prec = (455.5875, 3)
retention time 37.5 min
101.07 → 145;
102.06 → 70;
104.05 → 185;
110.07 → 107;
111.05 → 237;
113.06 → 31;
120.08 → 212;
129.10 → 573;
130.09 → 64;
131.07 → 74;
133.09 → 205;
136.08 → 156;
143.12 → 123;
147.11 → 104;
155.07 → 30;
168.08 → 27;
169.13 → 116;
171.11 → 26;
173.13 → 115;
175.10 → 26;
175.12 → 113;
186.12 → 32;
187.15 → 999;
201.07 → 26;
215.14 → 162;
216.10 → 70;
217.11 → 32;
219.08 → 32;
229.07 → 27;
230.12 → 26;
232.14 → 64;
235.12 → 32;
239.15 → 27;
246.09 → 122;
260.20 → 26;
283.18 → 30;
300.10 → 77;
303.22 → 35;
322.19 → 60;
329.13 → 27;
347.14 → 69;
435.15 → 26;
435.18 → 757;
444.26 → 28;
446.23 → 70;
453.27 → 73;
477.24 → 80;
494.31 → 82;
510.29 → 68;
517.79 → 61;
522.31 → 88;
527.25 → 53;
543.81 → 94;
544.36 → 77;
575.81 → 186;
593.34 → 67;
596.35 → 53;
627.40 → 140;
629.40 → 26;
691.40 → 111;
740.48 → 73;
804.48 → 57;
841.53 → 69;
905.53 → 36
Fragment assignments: 147.11 y1 +K | 303.22 y2 +R | 544.36 y4 +QL | 691.40 y5 +M[+15.9949] | 804.48 y6 +I | 905.53 y7 +T | 453.27 y7²⁺ | 510.29 y8²⁺ +N | 575.81 y9²⁺ +M | 215.14 b2 +TL | 129.10 y1-H2O | 130.09 y1-NH3 | 627.40 y5-CH4SO | 740.48 y6-CH4SO | 841.53 y7-CH4SO | 444.26 y7-H2O²⁺ | 543.81 y9-CH4SO²⁺ | 187.15 a2 | 329.13 int(MNT-H2O) | 347.14 int(MNT) | 101.07 imm. Q | 104.05 imm. M
ID: TLMNTIM[+15.9949]QLRK [near certain]
Modified residues: oxidation on M7
Precursor mass error: +6.7 ppm
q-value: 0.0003

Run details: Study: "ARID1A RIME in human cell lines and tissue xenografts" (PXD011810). The sample derives from Homo sapiens. DSG and formaldehyde double crosslinking, chromatin isolation, antibody immunoprecipitation with Protein A Dynabeads, on-bead trypsin digestion, C18 cleanup; non-quantitative runs on Q Exactive HF with data-dependent top-10 HCD MS2. Recorded for this sample: treatment: BRG1 immunoprecipitation; extract: chromatin-bound proteins (RIME); method: Q Exactive HF, data-dependent MS2, label-free. Protease: trypsin. The fragmentation method was HCD.